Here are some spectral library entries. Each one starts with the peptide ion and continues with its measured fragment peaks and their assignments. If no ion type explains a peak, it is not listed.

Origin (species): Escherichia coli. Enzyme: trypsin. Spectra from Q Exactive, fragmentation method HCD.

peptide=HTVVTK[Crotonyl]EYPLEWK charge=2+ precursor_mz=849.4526
102.055	9	E immonium
110.072	100	H immonium
129.102	21	y1-18
130.087	16	y1-17
136.076	26	Y immonium
147.113	26	y1
159.092	35	W immonium
201.124	28	int(TV)
211.121	9	a2
215.139	21	int(LE-28)
239.114	73	b2
243.134	26	int(LE)
316.166	9	y2-17
320.171	8	b3-18
333.192	47	y2
338.182	15	b3
340.188	22	int(PLE)
427.220	8	int(TK[Crotonyl]E)
437.252	16	b4
444.224	11	y3-18
462.233	10	y3
672.373	40	y5
716.409	8	b6-18
835.443	18	y6
840.445	16	precursor-18(2+)
840.948	22	precursor-18(2+) isotope
863.466	15	b7
964.482	9	y7
1008.513	13	b8-18
1026.527	20	b8
1261.641	13	y9
1360.711	8	y10
1459.785	13	y11
Chance of being right: 99%

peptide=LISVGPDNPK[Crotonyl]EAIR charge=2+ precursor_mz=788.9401
175.119	55	y1
199.181	80	a2
227.175	49	b2
244.129	12	int(SVG)
270.108	11	int(GPD)
288.202	10	y2
296.197	58	b3-18
314.207	31	b3
357.214	10	int(ISVG)
359.241	20	y3
408.224	18	int(NPK[Crotonyl])
488.284	14	y4
537.267	14	int(NPK[Crotonyl]E)
554.294	22	y9(2+)
582.805	32	y10(2+)
636.336	13	b12-18(2+)
781.457	64	y6
895.504	35	y7
1010.528	12	y8
1107.580	57	y9
1164.601	100	y10
1263.666	14	y11
1350.704	41	y12
Chance of being right: 99%

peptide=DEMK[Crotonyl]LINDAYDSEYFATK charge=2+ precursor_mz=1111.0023
104.053	18	M immonium
120.081	16	F immonium
129.102	31	y1-18
130.087	8	y1-17
136.076	22	Y immonium
147.113	20	y1
217.082	15	a2
228.134	6	int(IN)
230.149	7	y2-18
245.077	53	b2
248.161	30	y2
282.218	30	int(K[Crotonyl]L-28)
301.114	9	int(NDA)
310.213	27	int(K[Crotonyl]L)
311.141	9	int(YF)
319.198	39	y3
328.169	51	int(MK[Crotonyl])
376.117	21	b3
423.297	13	int(K[Crotonyl]LI)
439.200	21	int(EMK[Crotonyl]-18)
441.255	27	int(MK[Crotonyl]L)
457.210	12	int(EMK[Crotonyl])
466.267	50	y4
495.172	5	int(YDSE)
544.242	5	a4
572.239	100	b4
629.330	43	y5
657.329	9	a5
667.309	12	b5-18
685.323	37	b5
758.375	9	y6
798.405	7	b6
845.406	34	y7
960.433	25	y8
1123.493	28	y9
1194.531	26	y10
1309.559	20	y11
1405.594	5	y12-18
1406.577	10	y12-17
1423.602	59	y12
1519.671	6	y13-17
1536.685	43	y13
1649.773	21	y14
Chance of being right: 99%

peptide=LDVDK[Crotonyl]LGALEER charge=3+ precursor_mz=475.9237
112.087	4	R-17 immonium
158.093	13	y1-17
175.119	55	y1
187.107	7	int(DV-28)
201.123	13	a2
215.102	6	int(DV)
215.138	6	int(LE-28)
229.118	18	b2
243.134	5	int(LE)
273.648	8	y4(2+)
282.218	11	int(K[Crotonyl]L-28)
287.134	6	y2-17
304.161	44	y2
310.212	4	int(K[Crotonyl]L)
312.154	20	int(DK[Crotonyl])
328.188	7	b3
411.224	13	int(VDK[Crotonyl])
415.194	7	y3-18
425.240	12	int(DK[Crotonyl]L)
433.204	47	y3
443.214	11	b4
526.247	8	int(DVDK[Crotonyl])
546.288	42	y4
617.325	24	y5
639.334	18	b5
674.347	100	y6
787.430	19	y7
Chance of being right: 99%

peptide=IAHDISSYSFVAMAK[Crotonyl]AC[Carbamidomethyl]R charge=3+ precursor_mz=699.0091
104.053	9	M immonium
110.071	15	H immonium
120.081	100	F immonium
136.076	43	Y immonium
175.119	45	y1
335.149	21	y2
406.186	26	y3
437.213	15	b4
550.303	15	b5
602.308	37	y4
673.345	52	y5
706.350	10	b7-18
804.386	47	y6
875.424	81	y7
887.422	9	b8
956.451	32	b9-18
1103.517	20	b10-18
1121.527	11	b10
Chance of being right: 99%

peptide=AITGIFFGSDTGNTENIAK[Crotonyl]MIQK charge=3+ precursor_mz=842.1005
101.071	29	Q immonium
102.055	19	E immonium
104.053	10	M immonium
120.081	100	F immonium
129.102	72	y1-18
130.086	22	y1-17
147.113	31	y1
157.134	59	a2
159.077	15	int(TG)
167.118	13	b2-18
185.129	44	b2
197.128	9	int(IT-18)
200.140	31	int(NI-28)
215.139	13	int(IT)
216.099	11	int(NT)
228.134	20	int(NI)
242.150	14	int(IQ)
257.161	21	y2-18
258.144	27	y2-17
267.150	13	int(FF-28)
268.166	31	b3-18
272.160	27	int(ITG)
273.119	9	int(TGN)
275.171	31	y2
286.175	12	b3
295.143	11	int(FF)
299.172	10	int(NIA)
325.187	46	b4-18
328.168	9	int(K[Crotonyl]M)
343.198	48	b4
388.255	31	y3
399.206	23	int(AK[Crotonyl]M)
428.287	20	a5
456.283	16	b5
495.293	8	int(NIAK[Crotonyl])
519.297	44	y4
715.419	37	y5
786.455	87	y6
899.547	14	y7
1013.584	29	y8
1142.620	12	y9
Chance of being right: 99%